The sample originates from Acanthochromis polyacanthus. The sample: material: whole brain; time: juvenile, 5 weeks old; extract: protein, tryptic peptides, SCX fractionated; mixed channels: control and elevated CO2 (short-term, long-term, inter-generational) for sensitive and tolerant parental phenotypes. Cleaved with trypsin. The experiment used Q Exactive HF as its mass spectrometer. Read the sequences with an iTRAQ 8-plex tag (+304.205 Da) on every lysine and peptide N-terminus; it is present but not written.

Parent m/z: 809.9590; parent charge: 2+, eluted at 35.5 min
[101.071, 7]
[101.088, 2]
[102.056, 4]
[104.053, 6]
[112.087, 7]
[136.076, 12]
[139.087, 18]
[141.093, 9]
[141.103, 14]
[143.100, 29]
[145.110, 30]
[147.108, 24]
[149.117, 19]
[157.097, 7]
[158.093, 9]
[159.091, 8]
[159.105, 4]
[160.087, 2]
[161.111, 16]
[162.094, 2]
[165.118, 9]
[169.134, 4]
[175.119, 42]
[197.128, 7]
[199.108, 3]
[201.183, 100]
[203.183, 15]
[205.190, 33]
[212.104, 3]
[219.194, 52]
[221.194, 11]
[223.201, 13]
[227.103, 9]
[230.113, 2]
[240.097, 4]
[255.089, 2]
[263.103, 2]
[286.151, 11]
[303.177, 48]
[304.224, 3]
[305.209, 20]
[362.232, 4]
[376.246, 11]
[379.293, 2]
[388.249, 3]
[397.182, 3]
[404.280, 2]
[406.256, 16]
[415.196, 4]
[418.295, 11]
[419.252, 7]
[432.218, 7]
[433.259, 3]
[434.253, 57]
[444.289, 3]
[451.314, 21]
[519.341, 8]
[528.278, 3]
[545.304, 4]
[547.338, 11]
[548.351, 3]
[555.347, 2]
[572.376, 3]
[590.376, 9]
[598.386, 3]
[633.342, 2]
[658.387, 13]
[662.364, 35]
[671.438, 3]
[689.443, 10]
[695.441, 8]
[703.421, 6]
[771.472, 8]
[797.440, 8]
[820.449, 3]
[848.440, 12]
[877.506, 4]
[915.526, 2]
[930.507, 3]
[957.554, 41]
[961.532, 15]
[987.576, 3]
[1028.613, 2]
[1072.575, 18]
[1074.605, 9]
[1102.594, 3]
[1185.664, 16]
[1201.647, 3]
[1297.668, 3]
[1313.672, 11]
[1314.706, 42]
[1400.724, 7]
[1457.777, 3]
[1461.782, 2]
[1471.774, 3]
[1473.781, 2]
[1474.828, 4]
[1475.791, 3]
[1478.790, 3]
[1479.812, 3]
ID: EIDWILLEQR (99%)
Mods: only the fixed ones | Calculated mass: 1617.9033 Da | Error: +0.1 ppm | Intensity explained: 38% | Backbone bonds with an ion: 9 of 9 | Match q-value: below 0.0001 | Neutral mass: 1617.903 Da | Residues the ladder does not order: none
Assignments: 101.071 immonium Q, 102.056 immonium E, 112.087 immonium R-NH3, 158.093 y1-NH3, 159.091 immonium W, 175.119 y1, 286.151 y2-NH3, 303.177 y2, 305.209 intact tag, 406.256 a1, 415.196 y3-NH3, 432.218 y3, 434.253 b1, 519.341 a2, 528.278 y4-NH3, 545.304 y4, 547.338 b2, 658.387 y5, 662.364 b3, 771.472 y6, 820.449 a4, 848.440 b4, 957.554 y7, 961.532 b5, 1072.575 y8, 1074.605 b6, 1185.664 y9